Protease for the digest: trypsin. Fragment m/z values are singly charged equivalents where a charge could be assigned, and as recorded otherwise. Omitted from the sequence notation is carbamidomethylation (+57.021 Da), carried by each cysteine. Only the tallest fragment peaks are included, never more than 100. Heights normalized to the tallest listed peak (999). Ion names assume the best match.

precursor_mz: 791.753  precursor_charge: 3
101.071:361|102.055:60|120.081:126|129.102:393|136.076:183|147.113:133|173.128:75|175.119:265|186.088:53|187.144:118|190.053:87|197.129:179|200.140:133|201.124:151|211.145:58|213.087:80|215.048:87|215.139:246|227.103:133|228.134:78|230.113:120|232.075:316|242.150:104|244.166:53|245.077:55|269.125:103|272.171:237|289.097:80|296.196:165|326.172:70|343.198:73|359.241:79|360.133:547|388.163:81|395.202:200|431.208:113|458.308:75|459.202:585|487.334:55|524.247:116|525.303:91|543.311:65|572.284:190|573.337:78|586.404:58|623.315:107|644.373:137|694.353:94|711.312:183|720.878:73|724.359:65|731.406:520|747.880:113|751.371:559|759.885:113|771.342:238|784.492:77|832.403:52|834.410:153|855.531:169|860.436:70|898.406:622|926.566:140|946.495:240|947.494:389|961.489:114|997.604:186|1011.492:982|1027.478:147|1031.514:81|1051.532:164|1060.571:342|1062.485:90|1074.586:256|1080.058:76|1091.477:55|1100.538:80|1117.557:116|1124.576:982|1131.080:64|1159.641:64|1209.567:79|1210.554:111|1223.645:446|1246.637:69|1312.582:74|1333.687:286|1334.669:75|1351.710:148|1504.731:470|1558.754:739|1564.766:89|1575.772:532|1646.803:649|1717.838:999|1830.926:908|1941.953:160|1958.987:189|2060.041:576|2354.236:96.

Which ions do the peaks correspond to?
147.113 y1, 487.334 y4, 586.404 y5, 1074.586 y10, 1246.637 y12, 724.359 y14++, 1504.731 y15, 1575.772 y16, 1646.803 y17, 1717.838 y18, 1830.926 y19, 1958.987 y20, 2060.041 y21, 1080.058 y22++, 215.139 b2, 543.311 b5, 129.102 y1-H2O, 200.140 y3-NH3++, 1558.754 y16-NH3, 1941.953 y20-NH3, 197.129 b2-H2O, 296.196 b3-H2O, 525.303 b5-H2O, 187.144 a2, 343.198 TQL internal, 101.071 imm(Q)

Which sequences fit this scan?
{"ITVTQLAAAGNSGN[+0.9840]SQSADVALRK": 0.90}

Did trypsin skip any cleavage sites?
After R23; 1 in total.

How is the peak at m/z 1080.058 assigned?
m/z 1080.058 is assigned as y22++, that is, the last 22 residues (VTQLAAAGNSGNSQSADVALRK), charge 2+.

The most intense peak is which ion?
For m/z 1717.838, the assignment is y18: the last 18 residues (AAAGNSGNSQSADVALRK), charge 1+.